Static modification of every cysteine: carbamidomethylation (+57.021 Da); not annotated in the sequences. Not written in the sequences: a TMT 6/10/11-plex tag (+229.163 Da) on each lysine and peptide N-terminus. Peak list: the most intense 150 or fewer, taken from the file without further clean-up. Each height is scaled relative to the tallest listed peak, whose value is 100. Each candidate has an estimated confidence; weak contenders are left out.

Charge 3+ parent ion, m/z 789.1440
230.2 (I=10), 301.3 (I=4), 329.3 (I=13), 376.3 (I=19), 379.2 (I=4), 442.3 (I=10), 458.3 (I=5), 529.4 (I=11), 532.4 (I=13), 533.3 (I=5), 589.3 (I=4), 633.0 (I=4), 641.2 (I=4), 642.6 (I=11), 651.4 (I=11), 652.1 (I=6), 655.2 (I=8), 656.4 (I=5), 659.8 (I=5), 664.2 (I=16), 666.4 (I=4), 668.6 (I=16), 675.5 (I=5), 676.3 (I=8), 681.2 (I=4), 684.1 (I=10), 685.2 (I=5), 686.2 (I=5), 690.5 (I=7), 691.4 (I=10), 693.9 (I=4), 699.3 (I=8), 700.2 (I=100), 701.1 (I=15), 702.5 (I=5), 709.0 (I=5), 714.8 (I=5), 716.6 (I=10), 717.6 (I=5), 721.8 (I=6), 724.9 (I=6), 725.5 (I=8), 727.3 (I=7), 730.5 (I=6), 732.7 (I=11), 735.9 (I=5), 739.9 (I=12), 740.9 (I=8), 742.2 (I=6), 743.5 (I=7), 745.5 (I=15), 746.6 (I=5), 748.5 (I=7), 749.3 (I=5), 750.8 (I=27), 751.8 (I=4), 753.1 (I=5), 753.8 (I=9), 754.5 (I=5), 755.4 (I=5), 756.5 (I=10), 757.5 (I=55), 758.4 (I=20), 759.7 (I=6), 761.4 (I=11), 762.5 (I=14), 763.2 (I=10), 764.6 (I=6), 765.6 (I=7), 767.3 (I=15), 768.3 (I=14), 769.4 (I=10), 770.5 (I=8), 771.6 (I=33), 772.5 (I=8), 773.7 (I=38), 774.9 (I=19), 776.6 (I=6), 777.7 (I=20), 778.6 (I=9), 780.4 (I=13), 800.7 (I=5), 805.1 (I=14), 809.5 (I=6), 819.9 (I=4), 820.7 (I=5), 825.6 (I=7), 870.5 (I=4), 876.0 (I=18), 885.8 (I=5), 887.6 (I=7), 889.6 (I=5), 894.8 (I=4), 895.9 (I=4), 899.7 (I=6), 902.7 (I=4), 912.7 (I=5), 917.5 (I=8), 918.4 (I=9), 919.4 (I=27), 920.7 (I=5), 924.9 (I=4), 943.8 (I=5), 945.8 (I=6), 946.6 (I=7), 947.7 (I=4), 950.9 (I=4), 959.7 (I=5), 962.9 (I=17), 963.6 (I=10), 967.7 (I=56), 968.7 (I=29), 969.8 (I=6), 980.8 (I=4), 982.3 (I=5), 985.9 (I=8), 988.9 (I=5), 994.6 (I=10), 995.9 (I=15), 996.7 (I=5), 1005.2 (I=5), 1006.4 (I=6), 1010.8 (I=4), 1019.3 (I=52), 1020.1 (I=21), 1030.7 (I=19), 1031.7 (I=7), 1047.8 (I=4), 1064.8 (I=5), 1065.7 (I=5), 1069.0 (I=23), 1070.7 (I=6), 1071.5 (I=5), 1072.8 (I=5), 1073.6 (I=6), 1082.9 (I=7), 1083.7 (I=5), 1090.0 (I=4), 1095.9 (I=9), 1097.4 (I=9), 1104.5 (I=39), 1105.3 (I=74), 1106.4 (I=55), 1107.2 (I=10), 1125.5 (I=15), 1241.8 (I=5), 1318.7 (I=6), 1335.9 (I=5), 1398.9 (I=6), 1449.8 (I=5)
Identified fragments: 301.3: a1+ | 329.3: b1+ | 376.3: y1+ | 442.3: b2+ | 529.4: b3+ | 532.4: y3+ | 533.3: y3+ M+1 | 642.6: b10++ | 668.6: y10++ | 700.2: b11++ | 757.5: y5+ | 758.4: y5+ M+1 | 805.1: b13++ | 870.5: y6+ | 919.4: y15++ | 962.9: y16++ | 967.7: y7+ | 968.7: y7+ M+1 | 995.9: b17++ | 1019.3: y17++ | 1030.7: b8+ | 1031.7: b8+ M+1 | 1335.9: y10+ | 1398.9: b11+
Call: VLSSTTVLPRDPLPQGVK
Probability correct: 0.99
Elemental formula: C101[13C]8H187N25[15N]2O30
Precursor error: -1.9 ppm
Cleavages seen: 10 of 17
From protein: Paralemmin-1 (Palm, Q9Z0P4)
Position in protein: 186-203
Protein's organism: Mus musculus
Measured neutral mass: 2364.410 Da
Order not fixed by the main ion series: S4-L8, P9-R10, P14-Q15, G16-V17

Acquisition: Sample origin: Mus musculus. Proteolysis was carried out with trypsin. Acquisition: CID on Orbitrap Fusion Lumos. The fragment scans are low resolution (about ±0.5 m/z).